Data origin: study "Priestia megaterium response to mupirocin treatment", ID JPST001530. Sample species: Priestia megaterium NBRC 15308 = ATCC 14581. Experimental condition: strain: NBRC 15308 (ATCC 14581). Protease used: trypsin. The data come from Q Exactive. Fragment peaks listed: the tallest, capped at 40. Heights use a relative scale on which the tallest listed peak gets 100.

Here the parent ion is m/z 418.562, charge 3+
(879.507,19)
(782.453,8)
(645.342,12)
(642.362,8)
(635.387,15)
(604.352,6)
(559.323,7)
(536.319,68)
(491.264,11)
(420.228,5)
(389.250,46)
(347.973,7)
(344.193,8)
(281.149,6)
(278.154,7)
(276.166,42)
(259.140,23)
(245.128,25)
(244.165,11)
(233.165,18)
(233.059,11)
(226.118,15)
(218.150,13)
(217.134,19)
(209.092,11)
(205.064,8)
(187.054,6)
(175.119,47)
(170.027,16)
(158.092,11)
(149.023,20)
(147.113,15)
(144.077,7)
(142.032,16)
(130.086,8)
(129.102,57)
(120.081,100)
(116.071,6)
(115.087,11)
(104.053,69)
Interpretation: MDKPFVFITR
Chance of being right: 0.99
Modifications: none | Elemental formula: C59H92N14O14S | Matched intensity: 63% | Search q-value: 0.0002 | From protein: D-isomer specific 2-hydroxyacid dehydrogenase, NAD binding domain protein (BG04_1966, A0A0B6AJ63) | Location: 1-10 | Protein's organism: Priestia megaterium | Observed mass: 1252.664 Da | Stretches of unproven order: M1-K3
Peaks accounted for: 120.081 -> immonium F, 104.053 -> immonium M, 536.319 -> y4, 175.119 -> y1, 389.250 -> y3, 276.166 -> y2, 245.128 -> int. PF, 259.140 -> y2-NH3, 217.134 -> int. PF-CO, 879.507 -> y7, 635.387 -> y5, 158.092 -> y1-NH3, 491.264 -> int. PFVF, 782.453 -> y6, 344.193 -> int. PFV, 604.352 -> int. PFVFI